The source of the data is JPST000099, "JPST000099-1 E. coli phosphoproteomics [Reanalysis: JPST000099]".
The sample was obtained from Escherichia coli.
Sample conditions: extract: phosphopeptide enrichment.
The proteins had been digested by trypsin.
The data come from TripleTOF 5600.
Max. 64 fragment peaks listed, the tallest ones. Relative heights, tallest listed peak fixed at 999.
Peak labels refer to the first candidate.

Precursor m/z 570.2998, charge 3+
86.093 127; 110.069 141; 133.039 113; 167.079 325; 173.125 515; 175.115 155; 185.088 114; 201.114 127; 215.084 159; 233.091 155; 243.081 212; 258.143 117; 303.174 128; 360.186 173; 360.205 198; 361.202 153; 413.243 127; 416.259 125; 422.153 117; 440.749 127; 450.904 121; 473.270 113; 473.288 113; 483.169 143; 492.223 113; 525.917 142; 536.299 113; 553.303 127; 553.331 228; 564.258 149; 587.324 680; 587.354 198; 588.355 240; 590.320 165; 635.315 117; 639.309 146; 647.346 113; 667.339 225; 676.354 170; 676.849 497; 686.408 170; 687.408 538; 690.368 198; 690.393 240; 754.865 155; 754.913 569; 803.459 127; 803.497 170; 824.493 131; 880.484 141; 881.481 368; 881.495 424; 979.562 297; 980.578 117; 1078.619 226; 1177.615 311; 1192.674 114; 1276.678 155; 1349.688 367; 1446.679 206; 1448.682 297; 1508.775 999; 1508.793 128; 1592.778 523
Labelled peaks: [(175.115, "y1 +R"), (303.174, "y2 +Q"), (416.259, "y3 +L"), (553.331, "y4 +H"), (690.368, "y5 +H"), (803.459, "y6 +I"), (676.849, "y10++"), (1508.775, "y12 +GV"), (754.865, "y12++"), (258.143, "b3 +SIG"), (536.299, "y4-NH3"), (173.125, "a2"), (110.069, "imm. H")]
Proposed sequence: SIGVC(cam)NFQIHHLQR
P(correct): 99%
Lower-ranked matches: none
Modified residues: carbamidomethylation on C5
Formula: C74H117N25O20S
Theoretical neutral mass: 1707.8627 Da
Mass error: +8.7 ppm
Intensity explained: 24%
Protein's organism: Escherichia coli
Neutral mass: 1707.878 Da
Order not shown by the fragments: S1-I2, C5-Q8